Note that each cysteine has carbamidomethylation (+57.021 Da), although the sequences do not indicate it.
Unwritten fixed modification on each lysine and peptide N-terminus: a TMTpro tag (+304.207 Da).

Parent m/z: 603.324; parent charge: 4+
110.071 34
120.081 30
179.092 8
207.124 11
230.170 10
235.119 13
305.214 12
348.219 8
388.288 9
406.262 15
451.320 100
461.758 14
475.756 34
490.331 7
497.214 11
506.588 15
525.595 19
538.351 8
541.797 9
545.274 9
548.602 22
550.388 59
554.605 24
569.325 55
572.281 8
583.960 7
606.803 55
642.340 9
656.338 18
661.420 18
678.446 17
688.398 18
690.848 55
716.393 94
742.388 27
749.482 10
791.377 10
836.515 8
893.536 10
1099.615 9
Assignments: y1+ +K = 451.320; y2+ +V = 550.388; y3+ +Q = 678.446; y4+ +A = 749.482; y5+ +S = 836.515; y6+ +G = 893.536; y8+ +S[-18.0106]H = 1099.615; b1+ +T = 406.262; b2+ +Y = 569.325; b3+ +F = 716.393; b5++ +PH = 475.756; b7++ +FD = 606.803; b8++ +V = 656.338; b9++ +S[-18.0106] = 690.848; b10+++ +H = 506.588; b11+++ +G = 525.595; b12+++ +S = 554.605; y3-NH3+ = 661.420; y8-NH3++ = 541.797; a3+ = 688.398; int. PH-CO = 207.124; int. PH = 235.119; int. PHFD = 497.214; imm(H) = 110.071; imm(F) = 120.081; cleaved tag = 305.214
ID: TYFPHFDVS[-18.0106]HGSAQVK [0.90]
Modified residues: dehydration on S9; Calculated monoisotopic mass: 2409.2727 Da; Backbone bonds with an ion: 13 of 15; Order not fixed by the main ion series: P4-H5, F6-D7

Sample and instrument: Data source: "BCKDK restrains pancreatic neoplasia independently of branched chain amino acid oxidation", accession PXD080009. The sample is from Mus musculus. Recorded for this sample: material: pancreas tissue; extract: phosphopeptide enrichment (Fe-NTA). Proteolysis was carried out with trypsin. Instrument used: Orbitrap Fusion Lumos. Fragmentation used: HCD.